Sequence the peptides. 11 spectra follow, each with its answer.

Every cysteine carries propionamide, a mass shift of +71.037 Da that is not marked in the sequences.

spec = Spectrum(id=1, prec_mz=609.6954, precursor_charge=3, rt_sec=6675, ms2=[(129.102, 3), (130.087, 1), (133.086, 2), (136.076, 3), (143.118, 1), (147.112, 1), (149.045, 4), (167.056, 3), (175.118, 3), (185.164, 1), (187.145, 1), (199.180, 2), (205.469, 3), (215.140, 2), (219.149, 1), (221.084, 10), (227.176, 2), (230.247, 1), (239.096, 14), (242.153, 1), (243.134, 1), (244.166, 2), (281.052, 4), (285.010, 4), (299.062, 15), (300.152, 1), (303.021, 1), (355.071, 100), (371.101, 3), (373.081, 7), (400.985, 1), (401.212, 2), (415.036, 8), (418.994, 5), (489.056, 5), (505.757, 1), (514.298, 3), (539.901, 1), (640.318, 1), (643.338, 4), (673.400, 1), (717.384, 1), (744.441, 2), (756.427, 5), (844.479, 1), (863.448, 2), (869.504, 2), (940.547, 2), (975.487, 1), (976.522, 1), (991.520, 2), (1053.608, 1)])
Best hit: VFTLDVVLALLELPER
Posterior probability: 0.90
Runners-up: n/a
Theoretical neutral mass: 1826.0553 Da | Residues whose order the peaks leave open: V1-L8, P14-E15
Interpreted peaks:
- 175.118: y1
- 401.212: y3
- 514.298: y4
- 643.338: y5
- 756.427: y6
- 869.504: y7
- 940.547: y8
- 219.149: a2

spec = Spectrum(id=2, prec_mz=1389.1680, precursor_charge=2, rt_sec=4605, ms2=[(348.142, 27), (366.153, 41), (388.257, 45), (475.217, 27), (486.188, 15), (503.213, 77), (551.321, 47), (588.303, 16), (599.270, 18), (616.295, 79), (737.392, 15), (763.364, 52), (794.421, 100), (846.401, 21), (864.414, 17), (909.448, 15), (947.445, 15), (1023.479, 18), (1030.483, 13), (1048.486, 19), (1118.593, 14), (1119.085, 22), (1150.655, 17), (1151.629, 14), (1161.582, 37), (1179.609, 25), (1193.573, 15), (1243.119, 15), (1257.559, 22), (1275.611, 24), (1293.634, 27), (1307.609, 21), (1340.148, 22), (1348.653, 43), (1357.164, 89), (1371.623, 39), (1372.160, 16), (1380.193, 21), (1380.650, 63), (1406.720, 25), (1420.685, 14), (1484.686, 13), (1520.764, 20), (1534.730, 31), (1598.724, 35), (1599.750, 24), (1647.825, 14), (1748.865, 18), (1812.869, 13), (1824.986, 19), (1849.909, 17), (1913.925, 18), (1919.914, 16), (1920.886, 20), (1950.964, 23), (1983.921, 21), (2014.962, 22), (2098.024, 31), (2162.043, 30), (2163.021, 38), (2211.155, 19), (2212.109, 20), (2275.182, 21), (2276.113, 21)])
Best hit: NNHHLFTTTINLNSM[+15.9949]NDGWYGALK
Posterior probability: 0.99
Runners-up: n/a
Theoretical neutral mass: 2776.3027 Da | Residues whose order the peaks leave open: N1-H3, T9-I10, S14-N16, G21-K24
Interpreted peaks:
- 388.257: y4
- 551.321: y5
- 737.392: y6
- 794.421: y7
- 909.448: y8
- 1257.559: y11
- 1484.686: y13
- 1598.724: y14
- 1812.869: y16
- 1913.925: y17
- 2014.962: y18
- 2162.043: y19
- 366.153: b3
- 503.213: b4
- 616.295: b5
- 763.364: b6
- 864.414: b7
- 1293.634: b11
- 1406.720: b12
- 1520.764: b13
- 1983.921: b17
- 1420.685: y13-64
- 1534.730: y14-64
- 1647.825: y15-64
- 1748.865: y16-64
- 1849.909: y17-64
- 1950.964: y18-64
- 2098.024: y19-64
- 348.142: b3-18
- 486.188: b4-17
- 599.270: b5-17
- 846.401: b7-18
- 947.445: b8-18
- 1161.582: b10-18
- 1919.914: b17-64
- 1307.609: b23-17(2+)
- 475.217: a4
- 588.303: a5
- 1357.164: p-64(2+)
- 1380.650: p-17(2+)

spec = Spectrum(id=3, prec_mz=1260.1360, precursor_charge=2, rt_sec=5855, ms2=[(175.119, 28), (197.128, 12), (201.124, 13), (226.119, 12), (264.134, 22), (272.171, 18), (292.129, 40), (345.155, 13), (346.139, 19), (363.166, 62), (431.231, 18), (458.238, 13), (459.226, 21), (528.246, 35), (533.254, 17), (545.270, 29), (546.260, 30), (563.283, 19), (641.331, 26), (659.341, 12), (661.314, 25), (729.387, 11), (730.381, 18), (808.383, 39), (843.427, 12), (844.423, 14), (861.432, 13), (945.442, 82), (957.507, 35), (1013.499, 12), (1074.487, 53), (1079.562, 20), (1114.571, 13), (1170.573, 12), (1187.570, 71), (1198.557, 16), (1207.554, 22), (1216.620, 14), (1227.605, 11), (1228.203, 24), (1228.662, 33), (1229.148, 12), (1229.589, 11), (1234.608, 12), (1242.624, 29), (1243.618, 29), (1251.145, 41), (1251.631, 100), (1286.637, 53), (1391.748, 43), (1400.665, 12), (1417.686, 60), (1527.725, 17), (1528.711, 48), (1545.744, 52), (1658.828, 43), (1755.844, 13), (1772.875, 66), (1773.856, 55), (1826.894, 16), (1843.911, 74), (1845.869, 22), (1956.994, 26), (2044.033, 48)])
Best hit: QYALSLANLQMVLEHFQQEEK
Posterior probability: 0.99
Runners-up: n/a
Theoretical neutral mass: 2518.2526 Da | Residues whose order the peaks leave open: Q1-Y2, Q18-K21
Interpreted peaks:
- 533.254: y4
- 661.314: y5
- 808.383: y6
- 945.442: y7
- 1074.487: y8
- 1187.570: y9
- 1286.637: y10
- 1417.686: y11
- 1545.744: y12
- 1658.828: y13
- 1772.875: y14
- 1843.911: y15
- 1956.994: y16
- 2044.033: y17
- 1114.571: y19(2+)
- 292.129: b2
- 363.166: b3
- 563.283: b5
- 1400.665: y11-17
- 1527.725: y12-18
- 1528.711: y12-17
- 1755.844: y14-17
- 1826.894: y15-17
- 1013.499: y17-18(2+)
- 345.155: b3-18
- 346.139: b3-17
- 458.238: b4-18
- 459.226: b4-17
- 545.270: b5-18
- 546.260: b5-17
- 659.341: b6-17
- 729.387: b7-18
- 730.381: b7-17
- 843.427: b8-18
- 844.423: b8-17
- 957.507: b9-17
- 1216.620: b11-17
- 264.134: a2
- 1251.145: p-18(2+)
- 1251.631: p-17(2+)
- 201.124: internal LS

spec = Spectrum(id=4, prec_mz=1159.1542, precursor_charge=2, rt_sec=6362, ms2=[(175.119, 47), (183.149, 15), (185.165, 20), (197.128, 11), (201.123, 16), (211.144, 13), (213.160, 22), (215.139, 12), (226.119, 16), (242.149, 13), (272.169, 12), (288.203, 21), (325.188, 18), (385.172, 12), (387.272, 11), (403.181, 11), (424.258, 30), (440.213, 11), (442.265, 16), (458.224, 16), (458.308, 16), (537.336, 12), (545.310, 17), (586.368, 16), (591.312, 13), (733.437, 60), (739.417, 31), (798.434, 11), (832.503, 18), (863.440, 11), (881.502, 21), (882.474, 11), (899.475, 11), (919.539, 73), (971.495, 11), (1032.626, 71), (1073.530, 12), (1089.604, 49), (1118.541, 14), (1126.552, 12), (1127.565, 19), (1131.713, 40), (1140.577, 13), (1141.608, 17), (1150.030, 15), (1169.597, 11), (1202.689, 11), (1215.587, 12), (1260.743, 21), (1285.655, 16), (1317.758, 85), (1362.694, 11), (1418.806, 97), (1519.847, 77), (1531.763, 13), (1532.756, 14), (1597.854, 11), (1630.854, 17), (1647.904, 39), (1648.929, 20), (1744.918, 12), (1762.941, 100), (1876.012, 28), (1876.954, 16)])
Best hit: VIAGTIDQTTGEVLSVFQAVLR
Posterior probability: 0.90
Runners-up: n/a
Theoretical neutral mass: 2316.2689 Da | Residues whose order the peaks leave open: V1-I2, A3-T5, E12-V13
Interpreted peaks:
- 175.119: y1
- 288.203: y2
- 387.272: y3
- 458.308: y4
- 586.368: y5
- 733.437: y6
- 832.503: y7
- 919.539: y8
- 1032.626: y9
- 1260.743: y11
- 1317.758: y12
- 1418.806: y13
- 1519.847: y14
- 1647.904: y15
- 1762.941: y16
- 1876.012: y17
- 213.160: b2
- 442.265: b5
- 798.434: b8
- 899.475: b9
- 1285.655: b13
- 1744.918: y16-18
- 424.258: b5-18
- 537.336: b6-18
- 185.165: a2
- 197.128: internal TI-18
- 201.123: internal LS
- 215.139: internal TI
- 242.149: internal IAG
- 458.224: internal TIDQ

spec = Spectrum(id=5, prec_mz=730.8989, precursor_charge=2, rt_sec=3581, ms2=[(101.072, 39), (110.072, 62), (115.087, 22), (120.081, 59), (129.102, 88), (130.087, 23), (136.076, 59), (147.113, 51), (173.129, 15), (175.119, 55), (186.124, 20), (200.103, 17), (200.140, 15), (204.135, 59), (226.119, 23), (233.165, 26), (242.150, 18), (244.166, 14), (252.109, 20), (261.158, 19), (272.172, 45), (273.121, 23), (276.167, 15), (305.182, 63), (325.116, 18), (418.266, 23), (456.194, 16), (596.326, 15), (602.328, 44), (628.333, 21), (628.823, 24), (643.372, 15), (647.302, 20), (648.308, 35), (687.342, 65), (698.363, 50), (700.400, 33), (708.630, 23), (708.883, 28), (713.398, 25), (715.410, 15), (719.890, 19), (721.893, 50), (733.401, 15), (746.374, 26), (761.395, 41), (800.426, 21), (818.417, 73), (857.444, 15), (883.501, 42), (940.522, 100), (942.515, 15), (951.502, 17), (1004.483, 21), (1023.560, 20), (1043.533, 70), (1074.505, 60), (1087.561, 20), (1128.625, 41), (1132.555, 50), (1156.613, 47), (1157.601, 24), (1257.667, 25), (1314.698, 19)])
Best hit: TRFENLGPQLTGK
Posterior probability: 0.99
Runners-up: n/a
Theoretical neutral mass: 1459.7783 Da | Residues whose order the peaks leave open: T1-R2, F3-N5, P8-Q9
Interpreted peaks:
- 147.113: y1
- 204.135: y2
- 305.182: y3
- 418.266: y4
- 643.372: y6
- 700.400: y7
- 602.328: y11(2+)
- 648.308: b5
- 761.395: b6
- 818.417: b7
- 1043.533: b9
- 1156.613: b10
- 1257.667: b11
- 129.102: y1-18
- 130.087: y1-17
- 186.124: y2-18
- 733.401: a6
- 1128.625: a10
- 721.893: p-18(2+)
- 101.072: immonium Q
- 120.081: immonium F

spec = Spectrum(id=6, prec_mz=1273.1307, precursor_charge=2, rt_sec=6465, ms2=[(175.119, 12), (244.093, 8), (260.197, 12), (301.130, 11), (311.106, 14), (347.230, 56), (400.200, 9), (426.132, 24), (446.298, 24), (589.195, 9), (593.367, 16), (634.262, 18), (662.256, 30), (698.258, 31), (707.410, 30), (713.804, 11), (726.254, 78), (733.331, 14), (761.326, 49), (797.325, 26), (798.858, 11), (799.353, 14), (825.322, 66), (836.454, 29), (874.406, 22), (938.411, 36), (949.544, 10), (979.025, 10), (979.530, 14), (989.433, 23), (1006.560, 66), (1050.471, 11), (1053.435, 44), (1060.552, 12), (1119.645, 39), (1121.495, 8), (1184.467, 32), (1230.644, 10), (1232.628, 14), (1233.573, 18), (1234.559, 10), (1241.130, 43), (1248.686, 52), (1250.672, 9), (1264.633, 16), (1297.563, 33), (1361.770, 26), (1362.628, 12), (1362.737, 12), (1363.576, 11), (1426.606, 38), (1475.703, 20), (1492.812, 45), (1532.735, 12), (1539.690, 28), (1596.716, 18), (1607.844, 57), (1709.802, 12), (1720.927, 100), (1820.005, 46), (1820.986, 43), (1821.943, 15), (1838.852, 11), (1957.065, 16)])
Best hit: M[+15.9949]YDYHVLDMIELGIENFVSLK
Posterior probability: 0.98
Runners-up: n/a
Theoretical neutral mass: 2544.2280 Da | Residues whose order the peaks leave open: M1-Y2, L20-K21
Interpreted peaks:
- 260.197: y2
- 347.230: y3
- 446.298: y4
- 593.367: y5
- 707.410: y6
- 836.454: y7
- 949.544: y8
- 1006.560: y9
- 1119.645: y10
- 1248.686: y11
- 1361.770: y12
- 1492.812: y13
- 1607.844: y14
- 1720.927: y15
- 1820.005: y16
- 1957.065: y17
- 979.025: y17(2+)
- 1060.552: y18(2+)
- 311.106: b2
- 426.132: b3
- 589.195: b4
- 726.254: b5
- 825.322: b6
- 938.411: b7
- 1053.435: b8
- 1184.467: b9
- 1297.563: b10
- 1426.606: b11
- 713.804: b11(2+)
- 1539.690: b12
- 1596.716: b13
- 798.858: b13(2+)
- 1709.802: b14
- 1838.852: b15
- 1050.471: b17(2+)
- 662.256: b5-64
- 761.326: b6-64
- 874.406: b7-64
- 989.433: b8-64
- 698.258: a5
- 797.325: a6
- 1241.130: p-64(2+)
- 244.093: internal EN
- 301.130: internal YH
- 400.200: internal YHV
- 799.353: b13(2+) iso1
- 979.530: y17(2+) iso1

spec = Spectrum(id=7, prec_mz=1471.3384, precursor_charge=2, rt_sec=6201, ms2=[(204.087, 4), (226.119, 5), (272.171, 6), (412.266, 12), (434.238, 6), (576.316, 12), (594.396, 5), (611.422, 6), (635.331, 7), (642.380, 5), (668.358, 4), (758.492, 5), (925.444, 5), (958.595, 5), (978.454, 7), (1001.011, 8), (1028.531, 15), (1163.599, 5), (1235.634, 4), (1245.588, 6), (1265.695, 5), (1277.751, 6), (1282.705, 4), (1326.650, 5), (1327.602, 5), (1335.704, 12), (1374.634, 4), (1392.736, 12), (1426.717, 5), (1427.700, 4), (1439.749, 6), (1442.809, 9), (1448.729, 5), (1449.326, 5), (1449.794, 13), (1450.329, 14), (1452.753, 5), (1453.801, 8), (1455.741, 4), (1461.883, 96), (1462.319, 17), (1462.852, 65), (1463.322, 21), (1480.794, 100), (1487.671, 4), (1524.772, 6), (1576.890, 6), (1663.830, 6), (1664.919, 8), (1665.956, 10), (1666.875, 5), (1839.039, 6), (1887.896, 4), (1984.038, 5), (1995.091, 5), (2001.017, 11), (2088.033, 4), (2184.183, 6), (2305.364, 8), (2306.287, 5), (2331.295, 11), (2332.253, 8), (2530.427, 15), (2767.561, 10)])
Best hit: VVGRPQPQLQYVDALGYVSLFPLLLR
Posterior probability: 0.90
Runners-up: n/a
Theoretical neutral mass: 2940.6589 Da | Residues whose order the peaks leave open: V1-R4, P5-Q10, Y11-V12, A14-L15, G16-V18, S19-L20, P22-L25
Interpreted peaks:
- 611.422: y5
- 758.492: y6
- 958.595: y8
- 1277.751: y11
- 1461.883: y13
- 1576.890: y14
- 1839.039: y16
- 2530.427: y22
- 1265.695: y22(2+)
- 412.266: b4
- 1480.794: b13
- 1664.919: b15
- 1984.038: b18
- 2184.183: b20
- 2331.295: b21
- 2767.561: b25
- 594.396: y5-17
- 1462.319: p-18(2+)
- 1462.852: p-17(2+)
- 226.119: internal PQ

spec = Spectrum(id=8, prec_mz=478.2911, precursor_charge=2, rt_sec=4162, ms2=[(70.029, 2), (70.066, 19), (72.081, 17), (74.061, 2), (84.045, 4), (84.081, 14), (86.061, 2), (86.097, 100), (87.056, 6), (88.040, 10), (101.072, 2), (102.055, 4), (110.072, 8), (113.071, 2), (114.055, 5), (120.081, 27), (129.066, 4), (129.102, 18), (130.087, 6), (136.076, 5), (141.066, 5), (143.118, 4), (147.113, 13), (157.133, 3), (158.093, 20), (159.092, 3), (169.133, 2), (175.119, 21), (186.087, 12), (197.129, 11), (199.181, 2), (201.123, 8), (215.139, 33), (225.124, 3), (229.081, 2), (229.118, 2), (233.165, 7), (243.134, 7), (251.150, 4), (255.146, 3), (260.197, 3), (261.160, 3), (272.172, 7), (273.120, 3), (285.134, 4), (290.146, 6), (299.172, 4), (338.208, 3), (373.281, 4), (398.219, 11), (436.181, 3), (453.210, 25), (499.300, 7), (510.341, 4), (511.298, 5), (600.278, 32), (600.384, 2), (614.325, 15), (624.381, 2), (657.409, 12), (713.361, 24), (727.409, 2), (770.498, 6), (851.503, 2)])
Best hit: NAIFHLLK
Posterior probability: 0.99
Runners-up: n/a
Theoretical neutral mass: 954.5651 Da | Residues whose order the peaks leave open: N1-A2
Interpreted peaks:
- 147.113: y1
- 260.197: y2
- 373.281: y3
- 510.341: y4
- 657.409: y5
- 770.498: y6
- 186.087: b2
- 299.172: b3
- 129.102: y1-18
- 130.087: y1-17
- 87.056: a1
- 158.093: a2
- 398.219: internal IFH
- 84.081: immonium K-17
- 86.097: immonium L/I
- 110.072: immonium H
- 120.081: immonium F

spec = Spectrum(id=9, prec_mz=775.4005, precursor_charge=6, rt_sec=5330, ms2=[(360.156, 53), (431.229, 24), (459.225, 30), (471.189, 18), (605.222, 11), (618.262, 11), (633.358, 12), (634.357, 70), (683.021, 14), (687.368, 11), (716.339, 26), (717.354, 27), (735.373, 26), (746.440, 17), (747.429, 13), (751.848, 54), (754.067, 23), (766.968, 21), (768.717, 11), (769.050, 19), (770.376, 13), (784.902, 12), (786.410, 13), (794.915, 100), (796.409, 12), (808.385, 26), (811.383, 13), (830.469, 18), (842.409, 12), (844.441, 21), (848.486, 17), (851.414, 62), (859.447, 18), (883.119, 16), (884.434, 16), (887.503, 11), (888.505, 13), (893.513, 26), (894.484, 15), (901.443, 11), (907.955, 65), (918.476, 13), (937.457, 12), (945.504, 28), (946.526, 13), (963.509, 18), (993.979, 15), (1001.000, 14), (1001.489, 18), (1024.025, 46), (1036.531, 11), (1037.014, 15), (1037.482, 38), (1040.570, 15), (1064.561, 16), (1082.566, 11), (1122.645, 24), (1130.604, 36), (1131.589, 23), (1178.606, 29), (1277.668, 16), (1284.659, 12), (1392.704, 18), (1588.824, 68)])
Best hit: AKPGPQDTVERPFYDLWASDNPLDRPLVGQDEFFLEQTKK
Posterior probability: 0.90
Runners-up: n/a
Theoretical neutral mass: 4646.3082 Da | Residues whose order the peaks leave open: A1-V9, E10-D15, S19-N21, P22-L27, G29-Q30, D31-E32, E36-K40
Interpreted peaks:
- 633.358: y5
- 746.440: y6
- 893.513: y7
- 1040.570: y8
- 1284.659: y10
- 735.373: y12(2+)
- 784.902: y13(2+)
- 1130.604: y19(2+)
- 754.067: y19(3+)
- 859.447: y22(3+)
- 883.119: y23(3+)
- 894.484: b9
- 851.414: b15(2+)
- 907.955: b16(2+)
- 1001.000: b17(2+)
- 1036.531: b18(2+)
- 1178.606: y20-18(2+)
- 842.409: b15-18(2+)

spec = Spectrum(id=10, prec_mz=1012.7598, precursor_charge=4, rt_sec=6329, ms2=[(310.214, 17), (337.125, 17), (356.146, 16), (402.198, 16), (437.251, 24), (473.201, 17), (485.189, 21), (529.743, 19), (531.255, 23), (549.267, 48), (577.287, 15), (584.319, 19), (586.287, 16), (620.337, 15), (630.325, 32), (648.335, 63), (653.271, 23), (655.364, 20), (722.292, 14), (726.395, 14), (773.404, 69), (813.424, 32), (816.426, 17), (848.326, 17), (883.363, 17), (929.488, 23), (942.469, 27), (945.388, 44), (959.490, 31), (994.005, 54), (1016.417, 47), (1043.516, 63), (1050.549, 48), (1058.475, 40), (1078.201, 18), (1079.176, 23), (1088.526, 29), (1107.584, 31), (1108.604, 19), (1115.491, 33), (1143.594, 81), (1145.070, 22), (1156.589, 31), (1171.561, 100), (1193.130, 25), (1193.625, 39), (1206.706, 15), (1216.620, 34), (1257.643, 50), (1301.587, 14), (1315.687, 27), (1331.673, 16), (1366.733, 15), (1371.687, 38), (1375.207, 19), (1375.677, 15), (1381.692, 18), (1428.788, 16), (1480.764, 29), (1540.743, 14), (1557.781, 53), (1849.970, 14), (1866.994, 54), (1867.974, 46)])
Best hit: VFSGSAVPAPEEESFEVWLEQATEIVKEWPVTEAEK
Posterior probability: 0.90
Runners-up: n/a
Theoretical neutral mass: 4046.9677 Da | Residues whose order the peaks leave open: V1-A6, P8-A9, P10-E12, E13-F15, Q21-E24, P30-V31, T32-K36
Interpreted peaks:
- 577.287: y5
- 773.404: y7
- 959.490: y8
- 1088.526: y9
- 1216.620: y10
- 1315.687: y11
- 1428.788: y12
- 929.488: y16(2+)
- 994.005: y17(2+)
- 1050.549: y18(2+)
- 1143.594: y19(2+)
- 1193.130: y20(2+)
- 1257.643: y21(2+)
- 1078.201: y27(3+)
- 549.267: b6
- 648.335: b7
- 816.426: b9
- 1171.561: b12
- 942.469: y8-17
- 531.255: b6-18
- 630.325: b7-18
- 620.337: a7
- 356.146: internal PEE
- 485.189: internal PEEE
- 1193.625: y20(2+) iso1

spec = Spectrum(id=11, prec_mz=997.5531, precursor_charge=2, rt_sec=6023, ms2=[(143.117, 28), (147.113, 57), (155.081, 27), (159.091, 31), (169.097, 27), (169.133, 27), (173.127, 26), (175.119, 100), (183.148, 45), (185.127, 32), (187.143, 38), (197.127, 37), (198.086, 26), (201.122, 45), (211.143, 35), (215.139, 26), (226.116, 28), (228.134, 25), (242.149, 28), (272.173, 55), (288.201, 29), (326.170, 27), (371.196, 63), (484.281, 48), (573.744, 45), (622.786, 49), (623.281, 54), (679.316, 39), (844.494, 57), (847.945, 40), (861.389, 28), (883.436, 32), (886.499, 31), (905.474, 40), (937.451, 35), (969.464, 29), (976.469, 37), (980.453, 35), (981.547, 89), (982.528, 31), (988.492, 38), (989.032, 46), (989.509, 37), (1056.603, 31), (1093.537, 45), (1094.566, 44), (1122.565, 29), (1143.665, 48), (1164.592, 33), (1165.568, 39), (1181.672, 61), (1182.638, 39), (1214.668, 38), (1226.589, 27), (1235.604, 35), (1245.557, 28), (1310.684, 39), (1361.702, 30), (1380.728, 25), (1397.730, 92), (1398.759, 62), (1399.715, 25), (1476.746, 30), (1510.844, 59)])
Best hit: ALADILSESLHSLATSLPR
Posterior probability: 0.99
Runners-up: n/a
Theoretical neutral mass: 1993.0844 Da | Residues whose order the peaks leave open: A1-L2, A3-D4, S9-L10, S12-L17
Interpreted peaks:
- 175.119: y1
- 272.173: y2
- 844.494: y8
- 981.547: y9
- 1181.672: y11
- 1310.684: y12
- 1397.730: y13
- 1510.844: y14
- 905.474: y17(2+)
- 185.127: b2
- 371.196: b4
- 484.281: b5
- 1380.728: y13-17
- 989.032: p-17(2+)

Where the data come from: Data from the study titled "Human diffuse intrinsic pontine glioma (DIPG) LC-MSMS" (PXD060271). The sample is from Homo sapiens. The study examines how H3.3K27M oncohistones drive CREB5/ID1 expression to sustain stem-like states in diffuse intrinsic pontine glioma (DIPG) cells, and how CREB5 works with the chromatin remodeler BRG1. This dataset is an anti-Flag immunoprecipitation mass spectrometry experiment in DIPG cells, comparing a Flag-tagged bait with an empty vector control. Peptides were produced with trypsin as the protease. These are HCD spectra acquired on Q Exactive HF.